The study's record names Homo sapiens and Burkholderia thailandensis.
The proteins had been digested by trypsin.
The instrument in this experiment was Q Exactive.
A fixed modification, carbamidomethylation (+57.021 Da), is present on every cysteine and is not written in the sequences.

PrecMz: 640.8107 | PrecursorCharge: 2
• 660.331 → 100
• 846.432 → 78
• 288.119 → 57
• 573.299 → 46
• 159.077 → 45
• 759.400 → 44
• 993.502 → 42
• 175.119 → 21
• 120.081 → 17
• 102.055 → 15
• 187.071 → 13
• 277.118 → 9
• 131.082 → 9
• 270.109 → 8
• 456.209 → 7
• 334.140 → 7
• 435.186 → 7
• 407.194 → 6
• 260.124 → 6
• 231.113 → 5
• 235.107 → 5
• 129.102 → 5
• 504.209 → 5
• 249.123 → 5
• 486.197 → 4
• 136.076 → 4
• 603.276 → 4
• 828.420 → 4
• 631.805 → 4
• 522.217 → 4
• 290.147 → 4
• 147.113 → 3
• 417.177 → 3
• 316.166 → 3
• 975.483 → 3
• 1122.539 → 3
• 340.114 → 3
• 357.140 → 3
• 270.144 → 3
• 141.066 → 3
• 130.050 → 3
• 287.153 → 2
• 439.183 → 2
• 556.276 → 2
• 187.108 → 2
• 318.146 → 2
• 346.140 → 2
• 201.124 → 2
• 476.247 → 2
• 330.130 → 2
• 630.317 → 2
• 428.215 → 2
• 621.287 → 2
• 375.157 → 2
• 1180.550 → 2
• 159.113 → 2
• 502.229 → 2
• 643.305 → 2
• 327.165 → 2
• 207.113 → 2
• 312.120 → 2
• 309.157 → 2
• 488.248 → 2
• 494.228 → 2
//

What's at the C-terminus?
Residue: arginine (R).

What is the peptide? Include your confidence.
TGEFSVSPSVDR, probability 99%

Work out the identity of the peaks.
102.06 E immonium, 120.08 F immonium, 131.08 a2, 141.07 b2-H2O, 159.08 b2, 159.11 internal SV-CO, 175.12 y1, 187.07 internal GE, 187.11 internal SV, 207.11 internal FS-CO, 235.11 internal FS, 249.12 internal EF-CO, 260.12 a3, 270.11 b3-H2O, 277.12 internal EF, 288.12 b3, 290.15 y2, 334.14 internal GEF, 407.19 a4, 417.18 b4-H2O, 435.19 b4, 476.25 y4, 488.25 y9-H2O²⁺, 494.23 a5, 504.21 b5-H2O, 522.22 b5, 556.28 y5-NH3, 573.30 y5, 603.28 b6-H2O, 621.29 b6, 631.81 parent-H2O²⁺, 643.31 y6-NH3, 660.33 y6, 759.40 y7, 828.42 y8-H2O, 846.43 y8, 975.48 y9-H2O, 993.50 y9, 1122.54 y10